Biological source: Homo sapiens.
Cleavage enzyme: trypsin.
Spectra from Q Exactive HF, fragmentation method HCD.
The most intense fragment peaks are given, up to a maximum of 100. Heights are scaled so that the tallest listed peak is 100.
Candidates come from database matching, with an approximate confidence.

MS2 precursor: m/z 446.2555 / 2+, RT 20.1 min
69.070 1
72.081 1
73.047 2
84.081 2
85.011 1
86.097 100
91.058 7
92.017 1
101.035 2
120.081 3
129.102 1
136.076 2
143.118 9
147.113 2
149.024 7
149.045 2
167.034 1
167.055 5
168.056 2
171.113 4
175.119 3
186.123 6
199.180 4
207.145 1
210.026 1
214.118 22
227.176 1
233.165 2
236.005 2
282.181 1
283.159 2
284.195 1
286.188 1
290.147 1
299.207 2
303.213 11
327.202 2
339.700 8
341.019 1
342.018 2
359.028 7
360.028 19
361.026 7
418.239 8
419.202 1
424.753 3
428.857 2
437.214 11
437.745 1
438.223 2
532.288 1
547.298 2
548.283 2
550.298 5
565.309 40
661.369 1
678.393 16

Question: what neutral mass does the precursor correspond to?
890.496 Da, the result of (m/z minus 1.00728) times 2.

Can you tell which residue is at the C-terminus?
Lysine [K].

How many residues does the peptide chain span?
Its length is 8 residues.

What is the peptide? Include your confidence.
  AAALFRDK 0.85
  AAALFDRK 0.10

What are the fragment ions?
  84.081 immonium K-NH3
  86.097 immonium L/I
  120.081 immonium F
  129.102 y1-H2O
  147.113 y1
  186.123 a3
  214.118 b3
  283.159 y4++
  299.207 a4
  327.202 b4
  339.700 y5++
  418.239 y3
  419.202 internal-FRD
  437.745 precursor-NH3++
  532.288 internal-LFRD
  547.298 y4-H2O
  548.283 y4-NH3
  565.309 y4
  661.369 y5-NH3
  678.393 y5

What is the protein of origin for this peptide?
ADP-ribosylation factor GTPase-activating protein 1 (ARFGAP1, Q8N6T3), residues 107 to 114.

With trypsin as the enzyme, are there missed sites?
1 skipped, after R6.

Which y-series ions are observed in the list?
y1, y3, y4 and y5.

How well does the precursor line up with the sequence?
By calculation the m/z is 446.2560, which means an error of -1.1 ppm.